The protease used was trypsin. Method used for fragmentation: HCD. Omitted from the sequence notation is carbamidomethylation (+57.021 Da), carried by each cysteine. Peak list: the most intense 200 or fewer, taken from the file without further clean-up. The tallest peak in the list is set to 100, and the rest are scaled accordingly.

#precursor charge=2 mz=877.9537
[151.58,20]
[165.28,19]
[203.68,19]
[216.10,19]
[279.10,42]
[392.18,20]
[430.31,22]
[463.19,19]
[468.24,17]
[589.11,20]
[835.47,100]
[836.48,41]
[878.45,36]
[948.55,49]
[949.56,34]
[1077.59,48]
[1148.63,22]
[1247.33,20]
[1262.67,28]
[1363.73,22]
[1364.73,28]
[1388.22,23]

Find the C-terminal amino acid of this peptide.
Lysine, K.

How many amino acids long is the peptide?
Number of residues: 16.

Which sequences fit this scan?
1) YDITNAEIGFNSGLIK - very high

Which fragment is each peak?
430.31 = y4 | 835.47 = y8 | 948.55 = y9 | 1077.59 = y10 | 1148.63 = y11 | 1262.67 = y12 | 1363.73 = y13 | 279.10 = b2 | 392.18 = b3 | 216.10 = TN internal | 836.48 = y8+i | 949.56 = y9+i | 1364.73 = y13+i

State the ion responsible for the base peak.
m/z 835.47 is identified as y8, representing the last 8 residues (GFNSGLIK), charge 1+.

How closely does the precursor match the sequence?
Theory gives m/z 877.9516; the error is then +2.4 ppm.

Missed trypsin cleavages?
Zero.